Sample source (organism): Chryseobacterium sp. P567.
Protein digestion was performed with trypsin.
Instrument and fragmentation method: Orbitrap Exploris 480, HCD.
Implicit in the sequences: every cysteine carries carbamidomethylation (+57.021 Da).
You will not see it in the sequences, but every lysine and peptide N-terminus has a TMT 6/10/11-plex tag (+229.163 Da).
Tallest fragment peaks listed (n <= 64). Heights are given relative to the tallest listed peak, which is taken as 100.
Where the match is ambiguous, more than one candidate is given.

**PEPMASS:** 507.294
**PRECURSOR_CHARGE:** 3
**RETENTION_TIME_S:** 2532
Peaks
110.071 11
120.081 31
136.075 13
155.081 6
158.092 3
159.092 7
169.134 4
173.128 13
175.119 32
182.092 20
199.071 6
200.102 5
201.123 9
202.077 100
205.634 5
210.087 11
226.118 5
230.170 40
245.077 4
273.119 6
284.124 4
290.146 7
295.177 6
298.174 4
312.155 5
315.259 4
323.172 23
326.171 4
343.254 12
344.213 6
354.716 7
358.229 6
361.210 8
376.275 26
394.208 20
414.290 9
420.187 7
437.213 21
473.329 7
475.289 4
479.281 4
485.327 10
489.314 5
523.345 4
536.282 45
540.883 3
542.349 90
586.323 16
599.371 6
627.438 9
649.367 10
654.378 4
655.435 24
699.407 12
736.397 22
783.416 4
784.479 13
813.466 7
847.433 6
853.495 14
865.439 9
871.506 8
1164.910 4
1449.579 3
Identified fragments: 175.119 y1 +R, 290.146 y2 +D, 437.213 y3 +F, 536.282 y4 +V, 649.367 y5 +I, 736.397 y6 +S, 865.439 y7 +E, 343.254 b1 +I, 414.290 b2 +A, 485.327 b3 +A, 542.349 b4 +G, 655.435 b5 +I, 784.479 b6 +E, 871.506 b7 +S, 158.092 y1-17, 273.119 y2-17, 420.187 y3-17, 847.433 y7-18, 853.495 b7-18, 315.259 a1, 627.438 a5, 173.128 internal SI-28, 200.102 internal AAG, 201.123 internal SI, 120.081 Imm-F, 230.170 intact tag
Top hit: IAAGIESIVFDR, probability 99%
Mods: only the fixed ones
Intensity explained: 54%
Bond coverage: 11 of 11
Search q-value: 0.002
From protein: Large ribosomal subunit protein uL18 (rplR, A0AAD1DW15)
Position in protein: 83-94
Cleavage: one end was not made by the enzyme
Residues whose order the peaks leave open: none